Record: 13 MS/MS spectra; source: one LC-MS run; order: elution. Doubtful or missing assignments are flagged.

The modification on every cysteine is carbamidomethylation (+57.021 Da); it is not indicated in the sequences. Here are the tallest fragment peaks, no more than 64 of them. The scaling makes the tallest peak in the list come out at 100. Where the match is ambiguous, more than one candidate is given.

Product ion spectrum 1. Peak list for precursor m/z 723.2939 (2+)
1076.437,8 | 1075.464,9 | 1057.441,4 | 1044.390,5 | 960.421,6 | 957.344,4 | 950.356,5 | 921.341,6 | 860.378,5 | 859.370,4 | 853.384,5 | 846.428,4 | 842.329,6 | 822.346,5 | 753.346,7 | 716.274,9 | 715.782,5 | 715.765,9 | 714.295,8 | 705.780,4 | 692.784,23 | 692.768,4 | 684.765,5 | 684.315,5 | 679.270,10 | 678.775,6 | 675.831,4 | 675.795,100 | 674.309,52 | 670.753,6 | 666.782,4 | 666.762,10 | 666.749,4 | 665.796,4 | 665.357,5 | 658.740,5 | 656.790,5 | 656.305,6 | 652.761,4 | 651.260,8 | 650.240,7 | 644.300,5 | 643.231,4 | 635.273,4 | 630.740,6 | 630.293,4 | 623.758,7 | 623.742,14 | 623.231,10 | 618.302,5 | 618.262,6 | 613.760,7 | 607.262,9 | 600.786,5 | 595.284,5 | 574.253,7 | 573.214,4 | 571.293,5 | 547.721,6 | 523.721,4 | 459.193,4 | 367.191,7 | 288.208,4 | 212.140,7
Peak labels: 367.191 is y3 | 523.721 is y9-H3PO4^2 | 574.253 is y10-H3PO4^2 | 595.284 is b6-H3PO4 | 607.262 is y5-NH3 | 623.231 is y10^2 | 650.240 is b11^2 | 666.762 is y11^2 | 674.309 is p-H3PO4^2 | 714.295 is p-H2O^2 | 753.346 is y6 | 822.346 is y7-H3PO4 | 950.356 is b8
Peptide matches:
1. LSTSHS[Phospho]EQEYGK: 55%
2. LSTS[Phospho]HSEQEYGK: 35%
3. LST[Phospho]SHSEQEYGK: 10%
Positional isomers that this scan does not fully resolve.
From protein: Epsin-2 (EPN2, O95208)
Residues: 177-188
Species: Homo sapiens

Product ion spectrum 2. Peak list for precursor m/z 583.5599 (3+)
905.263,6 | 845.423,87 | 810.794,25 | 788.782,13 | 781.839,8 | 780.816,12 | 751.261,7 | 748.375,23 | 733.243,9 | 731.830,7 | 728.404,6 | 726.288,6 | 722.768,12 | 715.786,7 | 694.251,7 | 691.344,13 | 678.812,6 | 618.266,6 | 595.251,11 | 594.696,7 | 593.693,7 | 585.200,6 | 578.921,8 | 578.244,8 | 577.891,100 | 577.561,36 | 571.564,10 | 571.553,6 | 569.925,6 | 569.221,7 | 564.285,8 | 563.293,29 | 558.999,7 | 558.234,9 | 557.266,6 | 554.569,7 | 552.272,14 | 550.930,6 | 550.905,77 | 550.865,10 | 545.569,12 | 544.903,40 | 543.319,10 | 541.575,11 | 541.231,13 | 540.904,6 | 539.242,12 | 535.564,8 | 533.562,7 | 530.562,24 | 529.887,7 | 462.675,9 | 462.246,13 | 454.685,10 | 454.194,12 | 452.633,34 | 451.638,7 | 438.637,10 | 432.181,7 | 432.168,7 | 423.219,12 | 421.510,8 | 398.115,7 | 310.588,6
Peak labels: none
Peptide matches: unassigned

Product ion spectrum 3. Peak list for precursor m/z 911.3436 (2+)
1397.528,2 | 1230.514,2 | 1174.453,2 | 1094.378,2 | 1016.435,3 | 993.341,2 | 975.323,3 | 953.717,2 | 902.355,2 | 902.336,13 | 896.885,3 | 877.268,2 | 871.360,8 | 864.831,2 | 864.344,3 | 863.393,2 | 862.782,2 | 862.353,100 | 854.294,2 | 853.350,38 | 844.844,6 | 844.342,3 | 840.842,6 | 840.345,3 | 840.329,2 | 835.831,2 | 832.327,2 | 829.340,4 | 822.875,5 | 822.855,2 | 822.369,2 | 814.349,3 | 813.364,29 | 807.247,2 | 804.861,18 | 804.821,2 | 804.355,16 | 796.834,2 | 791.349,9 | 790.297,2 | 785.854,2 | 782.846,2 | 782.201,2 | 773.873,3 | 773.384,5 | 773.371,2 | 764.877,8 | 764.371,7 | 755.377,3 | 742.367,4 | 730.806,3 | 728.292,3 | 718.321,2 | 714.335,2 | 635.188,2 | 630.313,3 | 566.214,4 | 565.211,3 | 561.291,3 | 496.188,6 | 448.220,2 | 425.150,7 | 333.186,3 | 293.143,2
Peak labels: 333.186 is y3 | 425.150 is b3 | 448.220 is y4 | 496.188 is b4 | 561.291 is y5 | 565.211 is b5-H3PO4 | 630.313 is y6-H3PO4 | 728.292 is y6 | 807.247 is b7 | 829.340 is y7 | 862.353 is p-H3PO4^2 | 902.336 is p-H2O^2 | 975.323 is b9-H2O | 993.341 is b9 | 1094.378 is b10 | 1397.528 is y13
Peptide matches:
1. S[Phospho]RTAS[Phospho]GSSVTS[Phospho]LDGTR: 55%
2. SRT[Phospho]AS[Phospho]GSSVTS[Phospho]LDGTR: 15%
3. S[Phospho]RTASGS[Phospho]SVTS[Phospho]LDGTR: 15%
4. something unlisted: 15%
Positional isomers that this scan does not fully resolve.

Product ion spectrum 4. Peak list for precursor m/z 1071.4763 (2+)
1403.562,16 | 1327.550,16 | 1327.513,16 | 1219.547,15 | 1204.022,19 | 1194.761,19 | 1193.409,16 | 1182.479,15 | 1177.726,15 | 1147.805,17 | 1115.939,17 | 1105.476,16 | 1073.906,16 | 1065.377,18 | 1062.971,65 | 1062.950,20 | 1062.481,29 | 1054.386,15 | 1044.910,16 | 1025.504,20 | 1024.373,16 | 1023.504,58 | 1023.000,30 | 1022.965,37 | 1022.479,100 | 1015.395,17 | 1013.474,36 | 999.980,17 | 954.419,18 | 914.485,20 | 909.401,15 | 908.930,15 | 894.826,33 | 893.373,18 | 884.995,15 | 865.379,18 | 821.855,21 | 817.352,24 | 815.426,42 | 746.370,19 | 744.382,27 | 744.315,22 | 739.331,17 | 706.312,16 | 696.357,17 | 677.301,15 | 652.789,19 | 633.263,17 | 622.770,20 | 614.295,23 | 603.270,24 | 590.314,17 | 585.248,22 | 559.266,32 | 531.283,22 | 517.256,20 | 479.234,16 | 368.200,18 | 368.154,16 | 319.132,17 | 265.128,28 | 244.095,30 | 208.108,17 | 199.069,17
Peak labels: 199.069 is b2-H3PO4 | 559.266 is y5 | 585.248 is b5-H3PO4 | 744.382 is y7 | 914.485 is y9 | 1022.479 is p-H3PO4^2 | 1062.950 is p-NH3^2 | 1327.513 is b11
Peptide matches:
1. ES[Phospho]KEEETSIDVAGKPNEVT: 35%
2. ESKEEETS[Phospho]IDVAGKPNEVT: 20%
3. ESKEEET[Phospho]SIDVAGKPNEVT: 10%
4. something unlisted: 35%
Positional isomers that this scan does not fully resolve.

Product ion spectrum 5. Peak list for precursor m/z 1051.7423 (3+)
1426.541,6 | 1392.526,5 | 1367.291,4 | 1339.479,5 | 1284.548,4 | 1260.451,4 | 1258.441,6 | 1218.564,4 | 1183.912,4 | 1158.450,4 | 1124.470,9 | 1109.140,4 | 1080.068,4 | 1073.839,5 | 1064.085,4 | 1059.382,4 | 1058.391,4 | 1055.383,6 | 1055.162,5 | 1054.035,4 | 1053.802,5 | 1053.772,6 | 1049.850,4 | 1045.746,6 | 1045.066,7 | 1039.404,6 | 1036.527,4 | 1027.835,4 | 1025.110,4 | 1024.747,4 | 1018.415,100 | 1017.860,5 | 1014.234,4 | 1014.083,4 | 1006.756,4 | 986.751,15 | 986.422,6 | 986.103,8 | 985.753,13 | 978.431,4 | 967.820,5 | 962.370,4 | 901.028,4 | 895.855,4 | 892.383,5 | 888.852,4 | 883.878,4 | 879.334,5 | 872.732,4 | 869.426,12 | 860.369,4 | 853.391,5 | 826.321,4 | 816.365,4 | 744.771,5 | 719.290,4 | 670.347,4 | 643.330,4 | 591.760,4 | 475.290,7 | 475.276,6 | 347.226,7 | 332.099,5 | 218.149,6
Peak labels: 218.149 is y2 | 475.290 is y4 | 643.330 is b7 | 869.426 is b9 | 879.334 is b16^2 | 962.370 is y7 | 967.820 is y15^2 | 1018.415 is p-H3PO4^3 | 1045.066 is p-H2O^3
Peptide matches:
1. GLMAGGRPEGQYS[Phospho]EDEDTDTDEY[Phospho]KEAK via the M+2 peak: 15%
2. GLMAGGRPEGQYS[Phospho]EDEDT[Phospho]DTDEYKEAK via the M+2 peak: 10%
3. GLMAGGRPEGQYS[Phospho]EDEDTDT[Phospho]DEYKEAK via the M+2 peak: 10%
4. GLMAGGRPEGQYSEDEDT[Phospho]DTDEY[Phospho]KEAK via the M+2 peak: 5%
5. something unlisted: 60%
Positional isomers that this scan does not fully resolve.

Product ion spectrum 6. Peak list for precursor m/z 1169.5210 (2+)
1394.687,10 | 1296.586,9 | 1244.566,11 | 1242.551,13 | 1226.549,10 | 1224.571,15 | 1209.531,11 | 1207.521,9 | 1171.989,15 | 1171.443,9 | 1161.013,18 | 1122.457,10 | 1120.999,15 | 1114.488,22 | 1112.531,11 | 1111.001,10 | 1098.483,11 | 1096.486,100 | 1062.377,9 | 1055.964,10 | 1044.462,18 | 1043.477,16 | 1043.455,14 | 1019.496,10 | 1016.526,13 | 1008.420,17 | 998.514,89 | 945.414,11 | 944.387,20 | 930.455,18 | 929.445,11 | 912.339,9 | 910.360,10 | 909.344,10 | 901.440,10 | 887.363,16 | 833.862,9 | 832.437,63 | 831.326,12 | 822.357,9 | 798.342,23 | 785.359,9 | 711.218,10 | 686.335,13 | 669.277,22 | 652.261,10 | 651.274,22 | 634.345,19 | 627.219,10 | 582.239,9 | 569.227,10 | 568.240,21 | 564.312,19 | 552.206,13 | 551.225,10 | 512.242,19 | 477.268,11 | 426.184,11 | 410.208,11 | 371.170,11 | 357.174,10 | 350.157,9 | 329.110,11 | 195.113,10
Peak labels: 357.174 is b3 | 568.240 is b6-NH3 | 634.345 is y6 | 669.277 is b7-NH3 | 832.437 is y8 | 901.440 is y9-H3PO4 | 944.387 is b9 | 998.514 is y10-H3PO4 | 1043.455 is b10 | 1044.462 is b10 13C | 1055.964 is y20^2 | 1096.486 is y10 | 1114.488 is b11 | 1161.013 is p-NH3^2 | 1207.521 is y11-NH3 | 1242.551 is b12
Peptide matches:
1. QVENGGTEEVAQPS[Phospho]PTASLESK: 90%
Mass error: -4.2 ppm
Matched intensity: 44%
From protein: MICAL-like protein 1 (MICALL1, Q8N3F8)
Residues: 401-422
Species: Homo sapiens

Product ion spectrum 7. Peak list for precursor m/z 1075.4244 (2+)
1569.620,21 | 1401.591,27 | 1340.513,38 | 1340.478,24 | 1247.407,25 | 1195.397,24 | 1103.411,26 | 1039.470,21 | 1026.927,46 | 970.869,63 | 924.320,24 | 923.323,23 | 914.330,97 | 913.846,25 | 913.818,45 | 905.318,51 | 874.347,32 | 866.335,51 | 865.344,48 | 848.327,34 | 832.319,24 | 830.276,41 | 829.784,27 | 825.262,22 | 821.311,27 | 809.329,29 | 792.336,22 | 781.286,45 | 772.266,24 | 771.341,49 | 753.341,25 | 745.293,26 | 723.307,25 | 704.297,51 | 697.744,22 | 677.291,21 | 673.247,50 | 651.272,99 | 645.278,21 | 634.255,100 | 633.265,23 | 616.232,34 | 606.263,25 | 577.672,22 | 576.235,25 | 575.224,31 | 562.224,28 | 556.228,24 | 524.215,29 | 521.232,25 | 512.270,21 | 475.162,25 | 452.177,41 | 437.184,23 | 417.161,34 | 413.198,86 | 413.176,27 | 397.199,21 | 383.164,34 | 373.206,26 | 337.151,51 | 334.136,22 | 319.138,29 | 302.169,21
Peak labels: 809.329 is b6 | 1340.513 is y12
Peptide matches:
1. T[Phospho]KCPEILSDESSSDEDEK via the M+1 peak: 40%
2. something unlisted: 60%

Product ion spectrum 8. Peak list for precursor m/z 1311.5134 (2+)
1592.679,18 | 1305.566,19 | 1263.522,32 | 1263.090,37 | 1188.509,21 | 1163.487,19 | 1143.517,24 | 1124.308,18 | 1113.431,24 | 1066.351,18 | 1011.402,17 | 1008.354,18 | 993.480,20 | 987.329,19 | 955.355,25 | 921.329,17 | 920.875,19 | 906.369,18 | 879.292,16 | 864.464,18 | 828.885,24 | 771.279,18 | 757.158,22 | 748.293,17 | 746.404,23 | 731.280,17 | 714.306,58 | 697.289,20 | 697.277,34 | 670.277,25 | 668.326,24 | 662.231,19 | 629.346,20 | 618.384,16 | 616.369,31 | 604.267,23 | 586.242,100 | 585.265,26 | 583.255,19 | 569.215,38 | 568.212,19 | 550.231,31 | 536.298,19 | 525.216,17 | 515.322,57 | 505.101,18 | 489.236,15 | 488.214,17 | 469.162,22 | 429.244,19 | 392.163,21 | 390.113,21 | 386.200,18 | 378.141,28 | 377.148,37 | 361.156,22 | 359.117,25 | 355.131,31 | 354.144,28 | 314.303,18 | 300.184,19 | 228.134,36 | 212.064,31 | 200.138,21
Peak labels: 200.138 is a2 | 228.134 is b2 | 359.117 is int DNE | 515.322 is y4 | 569.215 is b5-NH3 | 586.242 is b5 | 616.369 is y5 | 697.277 is b6-NH3 | 714.306 is b6
Peptide matches:
1. NLDNEQPDYDM[Oxidation]DS[Phospho]EDETLLNR: 40%
2. something unlisted: 60%

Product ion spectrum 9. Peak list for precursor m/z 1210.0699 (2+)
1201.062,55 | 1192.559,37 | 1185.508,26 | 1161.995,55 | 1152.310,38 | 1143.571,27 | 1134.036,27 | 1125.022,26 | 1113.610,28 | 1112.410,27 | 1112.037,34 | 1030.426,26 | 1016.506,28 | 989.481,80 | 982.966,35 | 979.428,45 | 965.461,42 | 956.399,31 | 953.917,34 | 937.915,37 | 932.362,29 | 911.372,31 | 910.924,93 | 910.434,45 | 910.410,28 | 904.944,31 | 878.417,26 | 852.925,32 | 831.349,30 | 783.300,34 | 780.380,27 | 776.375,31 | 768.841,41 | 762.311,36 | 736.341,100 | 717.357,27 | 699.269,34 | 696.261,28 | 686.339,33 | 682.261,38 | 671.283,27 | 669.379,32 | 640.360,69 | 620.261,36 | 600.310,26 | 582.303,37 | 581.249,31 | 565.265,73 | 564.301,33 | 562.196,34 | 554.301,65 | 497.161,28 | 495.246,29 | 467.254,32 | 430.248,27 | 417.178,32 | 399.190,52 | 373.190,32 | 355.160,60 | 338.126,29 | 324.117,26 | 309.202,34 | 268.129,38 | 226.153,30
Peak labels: 268.129 is b3-NH3 | 736.341 is y6 | 780.380 is b8-NH3 | 878.417 is y17-CH4SO^2 | 904.944 is y18-H3PO4^2 | 910.410 is y17^2 | 953.917 is y18^2 | 989.481 is y9 | 1201.062 is p-NH3^2
Peptide matches:
1. GNLNLSPTSPETM[Oxidation]AGPVPTS[Phospho]PVR via the M+1 peak: 50%
2. S[Phospho]SIWQFFSRLFSSSSNTTKK via the M+1 peak: 10%
3. GNLNLSPTSPETM[Oxidation]AGPVPT[Phospho]SPVR via the M+1 peak: 5%
4. something unlisted: 35%

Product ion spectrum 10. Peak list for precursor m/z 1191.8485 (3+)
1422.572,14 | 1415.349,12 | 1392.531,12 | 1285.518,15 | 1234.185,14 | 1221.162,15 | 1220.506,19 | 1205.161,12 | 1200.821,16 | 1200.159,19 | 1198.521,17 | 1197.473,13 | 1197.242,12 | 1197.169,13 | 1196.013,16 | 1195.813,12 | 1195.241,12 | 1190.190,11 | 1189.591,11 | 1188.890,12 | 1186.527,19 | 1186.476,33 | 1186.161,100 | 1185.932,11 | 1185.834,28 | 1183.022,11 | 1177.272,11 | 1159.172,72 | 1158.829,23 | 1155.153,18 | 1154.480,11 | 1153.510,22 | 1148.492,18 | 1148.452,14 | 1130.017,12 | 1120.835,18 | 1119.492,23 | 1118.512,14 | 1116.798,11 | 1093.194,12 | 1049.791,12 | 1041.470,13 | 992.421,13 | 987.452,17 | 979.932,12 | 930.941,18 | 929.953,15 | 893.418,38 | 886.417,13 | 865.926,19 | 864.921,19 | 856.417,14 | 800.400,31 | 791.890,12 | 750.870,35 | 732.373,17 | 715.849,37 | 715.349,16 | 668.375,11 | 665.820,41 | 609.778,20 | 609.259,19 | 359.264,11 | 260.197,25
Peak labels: 260.197 is y2 | 359.264 is y3 | 609.259 is y10-NH3^2 | 665.820 is b13^2 | 715.349 is b14^2 | 732.373 is y6 | 750.870 is b15^2 | 791.890 is b16-NH3^2 | 800.400 is b16^2 | 856.417 is b17-NH3^2 | 864.921 is b17^2 | 1119.492 is y30^3 | 1130.017 is y20-H3PO4^2 | 1159.172 is p-H3PO4^3 | 1185.834 is p-H2O^3 | 1186.161 is p-NH3^3 | 1198.521 is y21-H3PO4^2
Peptide matches:
1. CGSGPVHISGQHLVAVEEDAES[Phospho]EDEEEEDVKL: 85%
2. something unlisted: 15%
Mass error: +2.8 ppm
Matched intensity: 40%
From protein: Nucleophosmin (NPM1, P06748)
Residues: 104-135
Species: Homo sapiens
Termini: one end was not made by the enzyme

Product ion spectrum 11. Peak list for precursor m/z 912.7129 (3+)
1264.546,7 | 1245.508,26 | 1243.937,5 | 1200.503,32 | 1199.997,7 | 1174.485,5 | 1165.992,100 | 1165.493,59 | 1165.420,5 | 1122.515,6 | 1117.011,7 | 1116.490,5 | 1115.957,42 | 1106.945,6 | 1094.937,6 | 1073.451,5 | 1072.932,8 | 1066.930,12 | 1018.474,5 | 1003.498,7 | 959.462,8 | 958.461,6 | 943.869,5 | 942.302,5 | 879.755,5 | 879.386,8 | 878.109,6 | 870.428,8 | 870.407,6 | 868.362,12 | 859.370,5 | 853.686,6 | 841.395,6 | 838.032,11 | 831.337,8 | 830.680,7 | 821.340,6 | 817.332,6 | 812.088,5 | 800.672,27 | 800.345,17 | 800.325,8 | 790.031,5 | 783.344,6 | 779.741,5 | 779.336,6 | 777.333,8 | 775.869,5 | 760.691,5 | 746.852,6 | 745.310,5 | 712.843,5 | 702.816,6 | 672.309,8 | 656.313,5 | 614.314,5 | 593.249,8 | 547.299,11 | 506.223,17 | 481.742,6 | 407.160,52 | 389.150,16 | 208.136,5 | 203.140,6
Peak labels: 389.150 is y3-H2O | 407.160 is y3 | 506.223 is y4 | 1072.932 is y18^2 | 1106.945 is b19-H2O^2 | 1115.957 is b19^2 | 1116.490 is b20-H3PO4^2 | 1165.493 is b20^2 | 1165.992 is b20^2 13C | 1245.508 is b21^2
Peptide matches:
1. AKS[Phospho]PQPPVEEEDEHFDDTVVCLD: 55%
2. something unlisted: 45%

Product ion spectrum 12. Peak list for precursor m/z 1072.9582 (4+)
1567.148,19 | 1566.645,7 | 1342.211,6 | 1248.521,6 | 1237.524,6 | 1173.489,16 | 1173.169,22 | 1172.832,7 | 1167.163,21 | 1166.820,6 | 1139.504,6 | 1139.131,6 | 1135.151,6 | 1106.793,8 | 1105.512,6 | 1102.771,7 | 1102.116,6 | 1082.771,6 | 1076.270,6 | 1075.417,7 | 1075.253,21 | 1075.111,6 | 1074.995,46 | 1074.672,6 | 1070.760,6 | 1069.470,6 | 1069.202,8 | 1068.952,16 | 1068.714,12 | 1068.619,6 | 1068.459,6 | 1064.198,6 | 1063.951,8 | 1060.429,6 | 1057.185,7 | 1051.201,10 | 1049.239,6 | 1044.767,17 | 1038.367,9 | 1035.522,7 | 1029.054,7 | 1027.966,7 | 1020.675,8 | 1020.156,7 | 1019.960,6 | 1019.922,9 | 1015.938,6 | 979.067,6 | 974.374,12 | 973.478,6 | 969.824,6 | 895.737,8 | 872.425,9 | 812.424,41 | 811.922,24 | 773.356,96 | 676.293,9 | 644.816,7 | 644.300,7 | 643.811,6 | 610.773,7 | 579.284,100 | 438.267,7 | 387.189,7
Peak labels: 387.189 is y7^2 | 438.267 is y4 | 579.284 is y11^2 | 643.811 is y12^2 | 773.356 is y7 | 872.425 is y8 | 973.478 is y9 | 1019.922 is y37^4 | 1044.767 is b28^3 | 1068.459 is p-H2O^4 | 1068.714 is p-NH3^4 | 1167.163 is y32^3 | 1172.832 is b32^3 | 1173.169 is b32^3 13C | 1566.645 is b28^2 | 1567.148 is b28^2 13C
Peptide matches:
1. VLPSIS[Phospho]LS[Phospho]PGPQPPKS[Phospho]PGPHSEEEDEAEPSTVPGT[Phospho]PPPK: 10%
2. VLPS[Phospho]ISLS[Phospho]PGPQPPKS[Phospho]PGPHSEEEDEAEPSTVPGT[Phospho]PPPK: 10%
3. VLPSISLS[Phospho]PGPQPPKS[Phospho]PGPHS[Phospho]EEEDEAEPSTVPGT[Phospho]PPPK: 10%
4. something unlisted: 70%
Positional isomers that this scan does not fully resolve.

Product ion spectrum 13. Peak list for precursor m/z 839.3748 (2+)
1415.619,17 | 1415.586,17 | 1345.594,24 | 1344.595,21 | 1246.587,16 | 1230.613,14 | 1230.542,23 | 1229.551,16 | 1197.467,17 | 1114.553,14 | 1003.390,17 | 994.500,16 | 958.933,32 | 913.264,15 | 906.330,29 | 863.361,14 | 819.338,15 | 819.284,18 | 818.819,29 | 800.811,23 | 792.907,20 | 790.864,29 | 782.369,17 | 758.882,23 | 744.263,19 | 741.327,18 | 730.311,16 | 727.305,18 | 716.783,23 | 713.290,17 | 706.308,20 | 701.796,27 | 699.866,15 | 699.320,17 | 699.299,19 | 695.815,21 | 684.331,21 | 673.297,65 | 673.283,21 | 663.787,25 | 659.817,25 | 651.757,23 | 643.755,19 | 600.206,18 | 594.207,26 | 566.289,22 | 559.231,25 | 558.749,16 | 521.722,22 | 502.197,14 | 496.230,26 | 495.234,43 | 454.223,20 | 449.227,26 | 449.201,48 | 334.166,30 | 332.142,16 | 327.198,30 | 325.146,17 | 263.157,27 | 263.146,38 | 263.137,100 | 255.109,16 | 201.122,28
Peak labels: 255.109 is b2-NH3 | 263.137 is y2 | 449.201 is y4 | 495.234 is b5-H3PO4 | 502.197 is b9^2 | 558.749 is b10^2 | 566.289 is b11-H3PO4^2 | 663.787 is b12-H2O^2 | 699.299 is b13-H2O^2 | 906.330 is b8 | 1003.390 is b9 | 1229.551 is b11 | 1246.587 is b12-H3PO4 | 1344.595 is b12 | 1345.594 is b12 13C | 1415.619 is b13
Peptide matches:
1. DRPGS[Phospho]PESPLLDAPF: 85%
2. DRPGSPES[Phospho]PLLDAPF: 15%
Positional isomers that this scan does not fully resolve.
Mass error: -5.8 ppm
Matched intensity: 29%
From protein: Protein Shroom3 (SHROOM3, Q8TF72)
Residues: 906-920
Species: Homo sapiens
Termini: one end was not made by the enzyme

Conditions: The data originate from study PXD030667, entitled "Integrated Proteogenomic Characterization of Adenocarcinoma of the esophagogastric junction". organism=Homo sapiens. The peptides result from digestion with trypsin. Instrument | autoflex.